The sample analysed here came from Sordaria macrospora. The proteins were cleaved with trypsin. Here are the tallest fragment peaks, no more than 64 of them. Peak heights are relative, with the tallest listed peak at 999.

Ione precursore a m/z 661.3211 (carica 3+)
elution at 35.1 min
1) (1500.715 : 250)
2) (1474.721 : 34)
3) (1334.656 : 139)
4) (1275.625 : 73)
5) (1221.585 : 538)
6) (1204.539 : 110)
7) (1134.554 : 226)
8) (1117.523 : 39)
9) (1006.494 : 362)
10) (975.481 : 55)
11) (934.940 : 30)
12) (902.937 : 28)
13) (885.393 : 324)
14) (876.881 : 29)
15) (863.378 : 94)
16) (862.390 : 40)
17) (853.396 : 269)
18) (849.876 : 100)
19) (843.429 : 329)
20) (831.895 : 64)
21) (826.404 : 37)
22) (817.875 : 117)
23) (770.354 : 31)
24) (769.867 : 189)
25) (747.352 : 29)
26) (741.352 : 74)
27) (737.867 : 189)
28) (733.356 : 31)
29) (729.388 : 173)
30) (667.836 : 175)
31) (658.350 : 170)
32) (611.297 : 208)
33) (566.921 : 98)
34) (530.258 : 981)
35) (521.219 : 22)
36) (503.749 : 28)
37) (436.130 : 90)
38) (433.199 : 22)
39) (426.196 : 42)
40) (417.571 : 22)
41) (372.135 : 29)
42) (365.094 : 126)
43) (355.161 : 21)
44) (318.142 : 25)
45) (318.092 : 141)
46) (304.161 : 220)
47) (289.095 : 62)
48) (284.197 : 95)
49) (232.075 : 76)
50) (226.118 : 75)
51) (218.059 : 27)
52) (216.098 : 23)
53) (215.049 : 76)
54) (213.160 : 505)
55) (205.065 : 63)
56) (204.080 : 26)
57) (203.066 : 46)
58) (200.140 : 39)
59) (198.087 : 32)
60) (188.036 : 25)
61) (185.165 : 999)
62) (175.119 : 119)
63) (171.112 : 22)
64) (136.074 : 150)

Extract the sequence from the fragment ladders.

The uncharged mass of the precursor at m/z 661.3211 (3+) is 1980.941 Da.

y ions read from the C-terminal end; the starting point is water plus a proton (19.018):
y1 175.119: +156.101 = R
y2 304.161: +129.042 = E
y3 433.199: +129.038 = E
y4 530.258: +97.059 = P
y5 658.350: +128.092 = K
y6 729.388: +71.038 = A
y7 843.429: +114.041 = N
y8 1006.494: +163.065 = Y
y9 1134.554: +128.060 = Q
y10 1221.585: +87.031 = S
y11 1334.656: +113.071 = L/I
MH+ minus the last y ion: 647.29 = an open gap

b series, read from the N-terminus, starting from a proton (1.007):
b2 213.160: +212.153 = a gap that could be L/I + V
b3 284.197: +71.037 = A

Given the precursor mass, the b ion at 284.197 and the y ion at 1334.656 break bonds that are 364.10 apart: an open gap

That gives <gap 212.153>A<gap 364.10>LSQYNAKPEER; these steps do not settle the rest. Leu and Ile weigh the same, so both are written L.

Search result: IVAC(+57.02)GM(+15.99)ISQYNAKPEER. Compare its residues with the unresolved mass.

Gap 212.153 -> IV (212.152)
Gap 364.10 -> C(+57.02)GM(+15.99) (364.088)
The peptide's calculated mass is 1980.940 Da.

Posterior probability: 99%
Assignments:
* 136.074 = Imm-Y
* 171.112 = int. VA
* 175.119 = y1+
* 185.165 = a2+
* 198.087 = int. SQ-H2O
* 200.140 = int. AK
* 204.080 = int. AC(+57.02)-CO
* 205.065 = int. GM(+15.99)
* 213.160 = b2+
* 216.098 = int. SQ
* 218.059 = int. C(+57.02)G
* 232.075 = int. AC(+57.02)
* 284.197 = b3+
* 289.095 = int. AC(+57.02)G
* 304.161 = y2+
* 365.094 = int. C(+57.02)GM(+15.99)
* 433.199 = y3+
* 436.130 = int. AC(+57.02)GM(+15.99)
* 503.749 = y8++
* 530.258 = y4+
* 566.921 = y14+++
* 611.297 = y10++
* 658.350 = y5+
* 667.836 = y11++
* 729.388 = y6+
* 737.867 = y13-CH4SO++
* 741.352 = y12++
* 769.867 = y13++
* 826.404 = y7-NH3+
* 843.429 = y7+
* 849.876 = y14++
* 853.396 = y15-CH4SO++
* 876.881 = y15-NH3++
* 885.393 = y15++
* 902.937 = y16-CH4SO++
* 934.940 = y16++
* 1006.494 = y8+
* 1117.523 = y9-NH3+
* 1134.554 = y9+
* 1221.585 = y10+
* 1334.656 = y11+
* 1474.721 = y13-CH4SO+